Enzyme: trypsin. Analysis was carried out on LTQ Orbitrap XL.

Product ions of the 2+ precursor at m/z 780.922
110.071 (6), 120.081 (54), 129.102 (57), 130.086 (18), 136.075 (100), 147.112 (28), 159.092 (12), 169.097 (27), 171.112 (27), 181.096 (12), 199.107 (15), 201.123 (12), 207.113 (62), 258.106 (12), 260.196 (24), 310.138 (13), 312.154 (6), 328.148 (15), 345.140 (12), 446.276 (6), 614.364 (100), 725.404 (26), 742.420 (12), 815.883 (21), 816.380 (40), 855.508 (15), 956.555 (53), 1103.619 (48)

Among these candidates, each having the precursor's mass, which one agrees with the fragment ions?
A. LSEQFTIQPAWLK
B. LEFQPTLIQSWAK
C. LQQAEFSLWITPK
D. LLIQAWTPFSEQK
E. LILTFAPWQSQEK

Best fit: A

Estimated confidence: very high, 99%
Explained peaks: y5 614.36 | y1-H2O 129.10 | imm(F) 120.08 | y8 956.56 | y9 1103.62 | y1 147.11 | int. PA 169.10 | y6-NH3 725.40 | y2 260.20 | y1-NH3 130.09 | y7 855.51 | int. SEQ 345.14 | b2 201.12 | y6 742.42 | imm(W) 159.09 | int. EQ 258.11 | b3-H2O 312.15 | y3 446.28